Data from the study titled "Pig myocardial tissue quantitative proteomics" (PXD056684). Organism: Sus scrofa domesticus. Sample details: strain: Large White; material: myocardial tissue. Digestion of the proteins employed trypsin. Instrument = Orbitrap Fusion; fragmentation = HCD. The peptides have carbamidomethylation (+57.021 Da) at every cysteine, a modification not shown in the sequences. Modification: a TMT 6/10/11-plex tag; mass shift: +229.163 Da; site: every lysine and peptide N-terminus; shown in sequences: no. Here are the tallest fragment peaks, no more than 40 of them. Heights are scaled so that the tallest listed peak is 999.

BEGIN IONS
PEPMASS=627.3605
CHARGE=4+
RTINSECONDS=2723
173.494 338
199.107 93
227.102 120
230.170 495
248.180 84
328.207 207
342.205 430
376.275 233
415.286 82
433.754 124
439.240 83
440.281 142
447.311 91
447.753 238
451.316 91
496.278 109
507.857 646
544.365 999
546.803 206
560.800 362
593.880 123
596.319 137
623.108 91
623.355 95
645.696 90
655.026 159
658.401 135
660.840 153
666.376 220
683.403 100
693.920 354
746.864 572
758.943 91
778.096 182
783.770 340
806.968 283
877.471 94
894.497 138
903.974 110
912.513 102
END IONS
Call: ARPEPNPEAEGDLKPAK
Est. probability: 99%
Modifications: only the fixed ones
Chemical formula: C102[13C]12H187N26[15N]3O33
Theoretical neutral mass: 2505.4160 Da
Backbone bonds with an ion: 11 of 16
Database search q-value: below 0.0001
Neutral mass: 2505.413 Da
Annotated peaks: 199.107 is int(PE-CO); 227.102 is int(PE); 230.170 is intact tag; 342.205 is b4(2+); 376.275 is y1; 439.240 is b6-NH3(2+); 440.281 is b2-NH3; 447.311 is y2; 447.753 is b6(2+); 451.316 is y4(2+); 496.278 is b7(2+); 507.857 is y5(2+); 544.365 is y3; 560.800 is b8(2+); 593.880 is y7(2+); 596.319 is b9(2+); 623.108 is p-NH3(4+); 623.355 is p-NH3(4+) iso1; 655.026 is b14(3+); 658.401 is y8(2+); 660.840 is b10(2+); 666.376 is b4-NH3; 683.403 is b4; 693.920 is y9(2+); 746.864 is b12(2+); 806.968 is y11(2+); 877.471 is b6-NH3; 894.497 is b6; 912.513 is y13(2+)